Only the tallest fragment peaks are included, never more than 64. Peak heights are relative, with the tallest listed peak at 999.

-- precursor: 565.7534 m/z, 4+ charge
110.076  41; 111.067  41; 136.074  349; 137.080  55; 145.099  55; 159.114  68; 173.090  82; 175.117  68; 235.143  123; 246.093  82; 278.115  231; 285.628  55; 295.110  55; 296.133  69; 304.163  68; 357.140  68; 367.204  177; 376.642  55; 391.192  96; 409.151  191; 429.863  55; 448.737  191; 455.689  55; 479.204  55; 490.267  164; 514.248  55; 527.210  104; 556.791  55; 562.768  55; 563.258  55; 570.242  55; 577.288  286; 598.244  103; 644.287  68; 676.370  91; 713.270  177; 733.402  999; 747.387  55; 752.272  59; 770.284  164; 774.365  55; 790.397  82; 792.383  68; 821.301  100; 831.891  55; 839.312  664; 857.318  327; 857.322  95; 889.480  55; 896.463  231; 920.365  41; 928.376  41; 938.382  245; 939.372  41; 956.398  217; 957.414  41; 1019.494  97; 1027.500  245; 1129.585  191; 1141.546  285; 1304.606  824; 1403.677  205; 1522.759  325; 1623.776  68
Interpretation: TGHC[Carbamidomethyl]AADGSVYNMYPGFKER
Confidence: very high, 99%
Modifications: carbamidomethylation on C4 | Chemical formula: C97H142N28O31S2 | Share of listed intensity explained: 69% | Backbone bonds with an ion: 13 of 19 | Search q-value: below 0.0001
Annotated peaks: 175.117 y1, 304.163 y2, 733.402 y6, 367.204 y6++, 896.463 y7, 448.737 y7++, 1027.500 y8, 514.248 y8++, 1141.546 y9, 1304.606 y10, 1403.677 y11, 774.365 y13++, 831.891 y14++, 296.133 b3, 527.210 b5, 598.244 b6, 713.270 b7, 357.140 b7++, 770.284 b8, 857.322 b9, 956.398 b10, 562.768 y9-NH3++, 644.287 y10-NH3++, 752.272 b8-H2O, 376.642 b8-H2O++, 839.312 b9-H2O, 938.382 b10-H2O, 570.242 a6, 246.093 int NM, 278.115 int YN, 295.110 int MY, 409.151 int YNM, 136.074 Imm-Y

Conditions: The sample: organism: Schwanniomyces etchellsii; strain: CECT 11406; material: yeast cells. Protease used: trypsin. The data come from TripleTOF 6600+.